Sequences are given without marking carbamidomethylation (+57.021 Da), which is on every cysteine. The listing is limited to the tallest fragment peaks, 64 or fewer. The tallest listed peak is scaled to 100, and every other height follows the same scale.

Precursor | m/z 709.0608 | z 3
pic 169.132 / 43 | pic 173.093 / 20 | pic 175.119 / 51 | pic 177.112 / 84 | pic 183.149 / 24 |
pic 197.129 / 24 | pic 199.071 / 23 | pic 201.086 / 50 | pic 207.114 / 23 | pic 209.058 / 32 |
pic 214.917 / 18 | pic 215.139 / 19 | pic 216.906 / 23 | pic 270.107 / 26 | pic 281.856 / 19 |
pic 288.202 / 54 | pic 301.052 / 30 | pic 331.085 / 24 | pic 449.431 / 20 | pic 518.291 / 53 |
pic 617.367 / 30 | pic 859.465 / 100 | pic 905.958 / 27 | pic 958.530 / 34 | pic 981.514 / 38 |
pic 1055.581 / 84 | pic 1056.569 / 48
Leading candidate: LAILTECVGLPVNQVTELR, high
Elemental formula: C93H161N25O29S | Calculated monoisotopic mass: 2124.1613 Da | Matched intensity: 48% | Bond coverage: 7 of 18 | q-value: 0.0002 | Species: Nitrospira moscoviensis | Measured neutral mass: 2124.161 Da
Identified fragments: 169.132 -> int PV-CO, 175.119 -> y1, 197.129 -> int PV, 215.139 -> int LT, 288.202 -> y2, 518.291 -> y4, 617.367 -> y5, 859.465 -> y7, 958.530 -> y8, 1055.581 -> y9

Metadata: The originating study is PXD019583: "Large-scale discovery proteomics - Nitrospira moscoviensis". The specimen is from Nitrospira moscoviensis. Sample conditions: run type: fraction series; strain: M-1; genome: NZ_CP011801.1; material: cells; medium: NOB mineral salts medium with nitrite; setting: membrane bioreactor, steady state; extract: soluble protein fraction, high pH reversed-phase fractionated; fraction: high pH fraction 7. Proteolysis was carried out with trypsin. MS/MS acquired on Q Exactive.